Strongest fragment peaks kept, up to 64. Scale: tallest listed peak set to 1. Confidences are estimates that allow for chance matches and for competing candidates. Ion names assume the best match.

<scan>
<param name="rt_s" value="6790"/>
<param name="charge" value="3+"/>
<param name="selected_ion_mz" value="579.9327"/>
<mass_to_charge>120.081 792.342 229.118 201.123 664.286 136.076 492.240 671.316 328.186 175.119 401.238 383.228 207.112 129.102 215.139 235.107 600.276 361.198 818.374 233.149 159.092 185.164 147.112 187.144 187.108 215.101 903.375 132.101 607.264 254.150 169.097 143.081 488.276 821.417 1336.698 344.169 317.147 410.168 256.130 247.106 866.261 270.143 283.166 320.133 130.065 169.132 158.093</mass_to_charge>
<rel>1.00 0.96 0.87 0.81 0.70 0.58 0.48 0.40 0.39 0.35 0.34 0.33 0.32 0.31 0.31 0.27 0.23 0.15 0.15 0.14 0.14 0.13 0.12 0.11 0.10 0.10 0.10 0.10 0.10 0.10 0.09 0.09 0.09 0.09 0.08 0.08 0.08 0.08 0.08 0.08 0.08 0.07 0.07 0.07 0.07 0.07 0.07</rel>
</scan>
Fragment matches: {"175.12": "y1 +R", "361.20": "y2 +W", "492.24": "y3 +M", "607.26": "y4 +D", "664.29": "y5 +G", "792.34": "y7 +GA", "235.11": "b2 +SF", "600.28": "b5 +VHE", "671.32": "b6 +A", "818.37": "b7 +F", "158.09": "y1-NH3", "344.17": "y2-NH3", "903.38": "y8-NH3", "207.11": "a2", "120.08": "immonium F", "159.09": "immonium W"}
Peptide: SFVHEAFQGAGDMWR
Confidence: 0.99
Molecular formula: C78H108N22O22S
Mass error: +1.9 ppm
Share of listed intensity explained: 48%
Bonds covered: 10 of 14
Measured neutral mass: 1736.776 Da
Specificity: one end was not made by the enzyme

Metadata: Enzyme: trypsin. The measurements were made on Q Exactive Plus.